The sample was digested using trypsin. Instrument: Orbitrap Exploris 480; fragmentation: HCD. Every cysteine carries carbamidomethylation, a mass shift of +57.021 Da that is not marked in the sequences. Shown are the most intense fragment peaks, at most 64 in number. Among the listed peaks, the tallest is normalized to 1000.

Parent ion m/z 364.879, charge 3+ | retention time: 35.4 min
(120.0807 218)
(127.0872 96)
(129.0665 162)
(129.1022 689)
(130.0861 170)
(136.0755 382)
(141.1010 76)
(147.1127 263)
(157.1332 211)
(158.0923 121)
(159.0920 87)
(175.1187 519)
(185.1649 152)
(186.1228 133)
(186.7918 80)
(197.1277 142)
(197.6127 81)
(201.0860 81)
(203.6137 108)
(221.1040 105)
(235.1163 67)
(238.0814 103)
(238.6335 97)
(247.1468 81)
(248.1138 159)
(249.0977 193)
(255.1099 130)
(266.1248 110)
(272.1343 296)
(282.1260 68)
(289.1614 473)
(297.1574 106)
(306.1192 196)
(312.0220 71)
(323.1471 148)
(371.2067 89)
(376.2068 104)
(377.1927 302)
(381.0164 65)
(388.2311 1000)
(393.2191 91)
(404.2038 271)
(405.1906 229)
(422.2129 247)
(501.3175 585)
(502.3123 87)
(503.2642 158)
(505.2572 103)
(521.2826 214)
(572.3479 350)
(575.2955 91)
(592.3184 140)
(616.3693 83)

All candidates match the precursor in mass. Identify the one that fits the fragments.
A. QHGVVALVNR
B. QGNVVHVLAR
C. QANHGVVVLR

It's A: QHGVVALVNR. Matched b and y ions by option: 10 for A, 1 for B and 1 for C.

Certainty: 0.99
Assigned peaks: 158.0923 -> y1-NH3+, 175.1187 -> y1+, 248.1138 -> b2-H2O+, 249.0977 -> b2-NH3+, 266.1248 -> b2+, 272.1343 -> y2-NH3+, 289.1614 -> y2+, 306.1192 -> b3-NH3+, 323.1471 -> b3+, 371.2067 -> y3-NH3+, 388.2311 -> y3+, 404.2038 -> b4-H2O+, 405.1906 -> b4-NH3+, 422.2129 -> b4+, 501.3175 -> y4+, 503.2642 -> b5-H2O+, 521.2826 -> b5+, 572.3479 -> y5+, 575.2955 -> b6-NH3+, 592.3184 -> b6+